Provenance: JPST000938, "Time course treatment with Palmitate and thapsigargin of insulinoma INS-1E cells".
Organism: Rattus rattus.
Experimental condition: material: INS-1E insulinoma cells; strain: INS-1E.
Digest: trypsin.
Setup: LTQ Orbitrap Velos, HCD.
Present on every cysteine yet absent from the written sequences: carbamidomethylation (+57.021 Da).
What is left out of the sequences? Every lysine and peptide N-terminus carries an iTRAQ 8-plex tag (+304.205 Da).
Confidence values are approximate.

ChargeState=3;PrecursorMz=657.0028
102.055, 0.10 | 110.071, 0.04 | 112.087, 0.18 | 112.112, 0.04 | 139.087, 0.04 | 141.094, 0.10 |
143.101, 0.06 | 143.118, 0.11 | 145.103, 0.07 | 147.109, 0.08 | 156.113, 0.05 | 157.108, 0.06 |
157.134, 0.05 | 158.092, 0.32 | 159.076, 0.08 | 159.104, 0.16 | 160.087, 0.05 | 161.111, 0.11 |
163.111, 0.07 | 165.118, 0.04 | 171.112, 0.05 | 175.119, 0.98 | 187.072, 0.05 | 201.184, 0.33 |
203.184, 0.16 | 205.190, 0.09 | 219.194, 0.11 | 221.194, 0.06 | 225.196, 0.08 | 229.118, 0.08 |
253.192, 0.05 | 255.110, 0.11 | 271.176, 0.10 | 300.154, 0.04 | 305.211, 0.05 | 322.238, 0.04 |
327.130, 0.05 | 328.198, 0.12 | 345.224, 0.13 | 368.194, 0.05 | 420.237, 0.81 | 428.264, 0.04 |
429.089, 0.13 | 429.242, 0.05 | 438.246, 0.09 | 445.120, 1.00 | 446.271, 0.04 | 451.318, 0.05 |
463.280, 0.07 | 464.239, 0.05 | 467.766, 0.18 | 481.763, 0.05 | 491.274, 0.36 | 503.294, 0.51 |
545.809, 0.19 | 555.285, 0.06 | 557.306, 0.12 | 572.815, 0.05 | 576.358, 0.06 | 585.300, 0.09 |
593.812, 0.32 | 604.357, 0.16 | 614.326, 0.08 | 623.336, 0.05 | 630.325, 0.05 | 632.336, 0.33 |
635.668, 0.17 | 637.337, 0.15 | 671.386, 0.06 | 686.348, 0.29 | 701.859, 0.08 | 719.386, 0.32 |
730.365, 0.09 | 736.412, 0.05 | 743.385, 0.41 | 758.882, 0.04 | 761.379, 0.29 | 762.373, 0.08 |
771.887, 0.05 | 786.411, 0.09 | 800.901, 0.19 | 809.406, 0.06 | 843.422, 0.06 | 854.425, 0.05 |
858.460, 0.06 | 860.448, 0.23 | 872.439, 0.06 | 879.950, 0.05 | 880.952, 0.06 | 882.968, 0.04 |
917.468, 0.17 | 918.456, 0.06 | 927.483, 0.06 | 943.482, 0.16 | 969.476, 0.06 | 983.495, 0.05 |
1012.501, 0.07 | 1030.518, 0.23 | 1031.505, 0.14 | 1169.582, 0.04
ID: DALDRSM(ox)VEEGTGLR
Assignment confidence: 0.99
Modifications: oxidation on M7 | Precursor error: -1.2 ppm | Explained intensity: 51% | Cleavages seen: 13 of 14 | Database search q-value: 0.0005 | Neutral mass: 1967.987 Da | Residues whose order the peaks leave open: G13-L14
Identified fragments:
mz,ion
175.12,y(1)
420.24,b(1)
503.29,y(5)
491.27,b(2)
632.34,y(6)
158.09,y(1)-NH3
719.39,b(4)
761.38,y(7)
860.45,y(8)
1030.52,y(10)-CH4SO
112.09,imm. R-NH3
635.67,precursor-CH4SO 3+
943.48,y(9)-CH4SO
604.36,b(3)
1031.51,y(10)-CH4SO 13C
345.22,y(3)
328.20,y(3)-NH3
143.12,int GL-CO
102.06,imm. E
271.18,y(2)-NH3
438.25,b(5) 2+
614.33,y(6)-H2O
159.08,int GT
762.37,b(11) 2+
229.12,int LD
463.28,a(2)
157.11,y(1)-H2O
858.46,b(5)-NH3
843.42,y(8)-NH3
555.29,b(7) 2+
576.36,a(3)
187.07,int EG
481.76,b(6) 2+
171.11,int GL
429.24,y(4)-NH3
305.21,intact tag
446.27,y(4)
428.26,y(4)-H2O
300.15,int ALD